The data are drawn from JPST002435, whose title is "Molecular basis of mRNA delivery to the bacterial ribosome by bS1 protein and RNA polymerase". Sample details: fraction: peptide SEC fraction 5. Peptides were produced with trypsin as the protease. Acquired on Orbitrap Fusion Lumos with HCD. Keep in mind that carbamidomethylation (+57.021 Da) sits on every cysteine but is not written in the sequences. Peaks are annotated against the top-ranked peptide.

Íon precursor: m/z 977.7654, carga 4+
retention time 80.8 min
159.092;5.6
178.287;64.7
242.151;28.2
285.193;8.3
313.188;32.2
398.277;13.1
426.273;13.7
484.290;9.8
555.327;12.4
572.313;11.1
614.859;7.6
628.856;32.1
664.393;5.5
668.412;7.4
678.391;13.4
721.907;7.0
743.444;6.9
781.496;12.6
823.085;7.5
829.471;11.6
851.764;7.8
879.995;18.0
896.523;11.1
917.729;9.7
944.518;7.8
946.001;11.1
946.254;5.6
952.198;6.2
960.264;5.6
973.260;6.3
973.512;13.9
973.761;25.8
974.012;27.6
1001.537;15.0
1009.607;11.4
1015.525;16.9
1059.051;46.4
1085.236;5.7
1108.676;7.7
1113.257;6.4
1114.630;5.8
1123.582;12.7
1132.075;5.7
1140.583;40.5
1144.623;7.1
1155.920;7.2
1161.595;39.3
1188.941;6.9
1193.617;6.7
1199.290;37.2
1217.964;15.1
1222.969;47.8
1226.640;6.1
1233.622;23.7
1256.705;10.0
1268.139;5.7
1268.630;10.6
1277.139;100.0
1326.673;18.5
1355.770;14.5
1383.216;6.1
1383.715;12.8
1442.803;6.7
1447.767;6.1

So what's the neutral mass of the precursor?
Result 3907.032 Da; calc: (m/z − 1.00728) × 4.

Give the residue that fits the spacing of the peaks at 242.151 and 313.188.
Measured gap 71.037 versus residue mass 71.037: a match to alanine (A).

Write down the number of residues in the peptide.
35 residues in total.

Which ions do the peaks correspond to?
y4 (484.29), y5 +A (555.33), y6 +I (668.41), y7 +L (781.50), y8 +D (896.52), y9 +L (1009.61), y10 +V (1108.68), y15²⁺ (829.47), y16²⁺ +T (880.00), y17²⁺ +E (944.52), y18²⁺ +N (1001.54), y19²⁺ +D (1059.05), y20²⁺ +Y (1140.58), y21²⁺ +W (1233.62), y22²⁺ +S (1277.14), y22³⁺ (851.76), y23²⁺ +V (1326.67), y24²⁺ +L (1383.22), y28³⁺ (1085.24), y29³⁺ +D (1123.58), y30³⁺ +N (1161.60), y31³⁺ +L (1199.29), y32³⁺ +A (1222.97), b3 +AGI (242.15), b4 +A (313.19), b5 +L (426.27), b10 (1015.53), b11²⁺ +K (572.31), b12 +L (1256.71), b12²⁺ (628.86), b13 +V (1355.77), b13²⁺ (678.39), b14 +S (1442.80), b14²⁺ (721.91), y20-NH3²⁺ (1132.08), y22-H2O²⁺ (1268.14), y22-NH3²⁺ (1268.63), a4 (285.19), a5 (398.28), p-H2O⁴⁺ (973.26), p-NH3⁴⁺ (973.51), immonium W (159.09), p-NH3⁴⁺ 13C (973.76), p-NH3⁴⁺ 13C2 (974.01), y24²⁺ 13C (1383.72)

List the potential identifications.
AGIALNDNFVKLVSWYDNETGYSNKVLDLIAHISK (confident)